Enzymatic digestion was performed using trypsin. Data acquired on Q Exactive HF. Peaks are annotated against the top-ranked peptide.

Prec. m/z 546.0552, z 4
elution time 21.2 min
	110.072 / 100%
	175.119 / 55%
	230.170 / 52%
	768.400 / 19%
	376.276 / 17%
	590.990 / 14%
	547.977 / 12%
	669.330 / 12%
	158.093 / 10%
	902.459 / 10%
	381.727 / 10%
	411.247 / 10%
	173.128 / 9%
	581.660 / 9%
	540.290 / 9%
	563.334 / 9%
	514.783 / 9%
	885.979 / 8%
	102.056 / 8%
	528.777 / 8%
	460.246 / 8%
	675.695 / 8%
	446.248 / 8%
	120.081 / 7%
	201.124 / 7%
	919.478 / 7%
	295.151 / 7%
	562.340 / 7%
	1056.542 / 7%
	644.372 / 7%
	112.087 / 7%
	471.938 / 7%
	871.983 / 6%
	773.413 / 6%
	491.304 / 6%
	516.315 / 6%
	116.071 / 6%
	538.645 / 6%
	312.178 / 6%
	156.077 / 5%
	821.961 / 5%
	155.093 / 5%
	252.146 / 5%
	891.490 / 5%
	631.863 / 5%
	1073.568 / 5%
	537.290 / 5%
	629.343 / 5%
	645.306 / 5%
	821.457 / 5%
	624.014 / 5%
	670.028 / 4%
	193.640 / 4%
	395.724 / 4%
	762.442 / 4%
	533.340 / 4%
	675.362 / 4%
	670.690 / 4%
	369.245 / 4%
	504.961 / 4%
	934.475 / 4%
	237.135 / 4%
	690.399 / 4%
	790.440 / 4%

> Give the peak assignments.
{"y1 +R": 175.12, "y2 +H": 312.18, "y3 +V": 411.25, "y4 +E": 540.29, "y5 +E": 669.33, "y6 +V": 768.40, "y7²⁺ +K[+229.1629]": 563.33, "y8²⁺ +H": 631.86, "b1²⁺ +[+229.1629]-R": 193.64, "b2 +F": 533.34, "b4 +QE": 790.44, "b4²⁺": 395.72, "b5 +E": 919.48, "b5²⁺": 460.25, "b6 +H": 1056.54, "b6²⁺": 528.78, "b7³⁺ +K[+229.1629]": 471.94, "b8³⁺ +V": 504.96, "b9²⁺ +E": 821.46, "b9³⁺": 547.98, "b10²⁺ +E": 885.98, "b10³⁺": 590.99, "b11³⁺ +V": 624.01, "y1-NH3": 158.09, "y2-NH3": 295.15, "b2-NH3": 516.32, "b3-NH3": 644.37, "b4-NH3": 773.41, "b5-NH3": 902.46, "a4": 762.44, "a5": 891.49, "int(VH)": 237.14, "E immonium": 102.06, "H immonium": 110.07, "R-NH3 immonium": 112.09, "F immonium": 120.08, "whole tag": 230.17, "b9²⁺ iso1": 821.96}

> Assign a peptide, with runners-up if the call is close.
[+229.1629]-RFQEEHK[+229.1629]VEEVHR
Estimated confidence: 0.99